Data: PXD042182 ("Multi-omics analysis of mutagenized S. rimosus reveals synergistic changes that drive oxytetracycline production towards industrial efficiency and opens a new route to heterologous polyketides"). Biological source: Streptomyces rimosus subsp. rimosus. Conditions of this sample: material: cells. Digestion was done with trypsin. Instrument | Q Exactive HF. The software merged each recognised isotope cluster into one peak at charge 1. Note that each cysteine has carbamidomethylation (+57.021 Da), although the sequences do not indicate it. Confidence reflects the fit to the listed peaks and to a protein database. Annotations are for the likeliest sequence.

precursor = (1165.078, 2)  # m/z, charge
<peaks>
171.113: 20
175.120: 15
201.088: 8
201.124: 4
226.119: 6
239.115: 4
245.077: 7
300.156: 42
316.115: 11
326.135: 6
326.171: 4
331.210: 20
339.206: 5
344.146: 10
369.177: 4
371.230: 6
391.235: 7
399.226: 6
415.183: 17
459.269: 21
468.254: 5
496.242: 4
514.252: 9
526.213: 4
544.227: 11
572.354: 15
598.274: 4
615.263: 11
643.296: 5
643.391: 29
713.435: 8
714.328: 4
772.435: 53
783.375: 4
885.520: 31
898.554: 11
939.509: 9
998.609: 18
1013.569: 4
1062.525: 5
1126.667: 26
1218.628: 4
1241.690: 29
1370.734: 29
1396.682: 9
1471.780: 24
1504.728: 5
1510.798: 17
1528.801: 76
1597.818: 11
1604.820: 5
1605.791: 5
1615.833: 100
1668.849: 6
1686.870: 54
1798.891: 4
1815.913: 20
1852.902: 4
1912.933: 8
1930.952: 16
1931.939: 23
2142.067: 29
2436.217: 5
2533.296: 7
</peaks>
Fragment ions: 175.120 [y1]; 331.210 [y3]; 459.269 [y4]; 572.354 [y5]; 643.391 [y6]; 772.435 [y7]; 885.520 [y8]; 998.609 [y9]; 1126.667 [y10]; 1241.690 [y11]; 1370.734 [y12]; 1471.780 [y13]; 1528.801 [y14]; 1615.833 [y15]; 1686.870 [y16]; 1815.913 [y17]; 1930.952 [y18]; 171.113 [b2]; 300.156 [b3]; 399.226 [b4]; 514.252 [b5]; 643.296 [b6]; 714.328 [b7]; 1510.798 [y14-H2O]; 1597.818 [y15-H2O]; 1668.849 [y16-H2O]; 1798.891 [y17-NH3]; 1912.933 [y18-H2O]; 496.242 [b5-H2O]; 1852.902 [b18-H2O]; 371.230 [a4]; 201.088 [AE internal]; 245.077 [DE internal]; 316.115 [DEA internal]; 326.135 [EVD-H2O internal]; 344.146 [EVD internal]; 415.183 [AEVD internal]
Match: VAEVDEASGTEDQLIEALQGVR
Probability: 99%
Formula: C97H161N27O39; Backbone bonds with an ion: 19 of 21; From protein: 2-hydroxyacid dehydrogenase YoaD (yoaD, A0ABY3YUW9); Protein's organism: Streptomyces rimosus; Precursor neutral mass: 2328.141 Da